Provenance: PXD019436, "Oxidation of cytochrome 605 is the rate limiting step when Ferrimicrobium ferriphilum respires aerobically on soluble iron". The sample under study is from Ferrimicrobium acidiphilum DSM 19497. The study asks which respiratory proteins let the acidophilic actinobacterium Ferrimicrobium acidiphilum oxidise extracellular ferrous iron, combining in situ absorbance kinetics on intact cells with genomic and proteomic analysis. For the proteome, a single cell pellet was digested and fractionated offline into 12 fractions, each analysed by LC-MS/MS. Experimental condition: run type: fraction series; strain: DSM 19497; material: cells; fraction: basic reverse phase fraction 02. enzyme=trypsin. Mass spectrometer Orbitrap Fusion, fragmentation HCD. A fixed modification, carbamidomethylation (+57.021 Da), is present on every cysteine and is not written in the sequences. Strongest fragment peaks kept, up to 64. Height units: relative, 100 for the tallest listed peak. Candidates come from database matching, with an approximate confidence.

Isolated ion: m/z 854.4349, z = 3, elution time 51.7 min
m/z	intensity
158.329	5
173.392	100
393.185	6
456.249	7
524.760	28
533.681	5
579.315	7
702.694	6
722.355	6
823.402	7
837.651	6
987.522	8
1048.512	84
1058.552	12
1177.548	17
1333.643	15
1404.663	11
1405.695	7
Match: VLDGAVAVFDAVAGVEPQTETVW[+31.9898]R
P(correct): 0.40
Observed mass: 2560.283 Da
Peak annotations: 1048.51 is y8, 524.76 is y8 2+, 1177.55 is y9, 1333.64 is y11, 1058.55 is b11, 1404.66 is y12, 987.52 is b10, 456.25 is b5, 823.40 is y6, 722.36 is y5, 393.19 is y2